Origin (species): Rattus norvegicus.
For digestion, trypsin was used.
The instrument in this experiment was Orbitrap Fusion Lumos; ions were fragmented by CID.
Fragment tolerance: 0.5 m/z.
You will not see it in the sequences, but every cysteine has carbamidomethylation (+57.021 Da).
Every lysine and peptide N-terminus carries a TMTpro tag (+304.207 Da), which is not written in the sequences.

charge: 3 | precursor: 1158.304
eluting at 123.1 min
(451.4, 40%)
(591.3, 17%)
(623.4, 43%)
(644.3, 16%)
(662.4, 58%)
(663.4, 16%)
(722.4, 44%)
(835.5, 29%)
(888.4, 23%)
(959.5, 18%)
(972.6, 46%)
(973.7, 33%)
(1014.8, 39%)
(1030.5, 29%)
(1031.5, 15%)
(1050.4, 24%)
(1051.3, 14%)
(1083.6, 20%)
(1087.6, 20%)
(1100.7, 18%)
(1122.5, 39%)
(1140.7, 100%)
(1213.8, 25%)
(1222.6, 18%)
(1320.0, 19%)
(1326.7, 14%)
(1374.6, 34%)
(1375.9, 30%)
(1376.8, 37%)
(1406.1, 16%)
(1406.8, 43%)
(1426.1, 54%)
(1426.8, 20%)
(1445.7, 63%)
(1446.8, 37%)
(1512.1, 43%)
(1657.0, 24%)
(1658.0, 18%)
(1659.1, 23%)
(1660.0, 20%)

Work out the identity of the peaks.
* 451.4 = y1
* 591.3 = b4
* 623.4 = y3
* 644.3 = b5-18
* 662.4 = b5
* 663.4 = b5 iso1
* 722.4 = y4
* 835.5 = y5
* 888.4 = b7
* 959.5 = b8
* 972.6 = y6
* 973.7 = y6 iso1
* 1014.8 = y15^2
* 1030.5 = b9
* 1031.5 = b9 iso1
* 1050.4 = y16^2
* 1083.6 = y7-17
* 1087.6 = b10
* 1100.7 = y7
* 1213.8 = y8
* 1222.6 = y20^2
* 1320.0 = b24^2
* 1326.7 = y9
* 1374.6 = b13
* 1406.1 = y24^2
* 1426.1 = b26^2
* 1445.7 = b14
* 1446.8 = b14 iso1
* 1512.1 = b28^2

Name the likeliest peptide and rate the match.
* AGASAPEAAGSAEAPLQYSLLLQHLVGDK (confident, 99%)

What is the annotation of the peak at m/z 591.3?
The signal at m/z 591.3 is annotated b4: the first 4 residues (AGAS), charge 1+.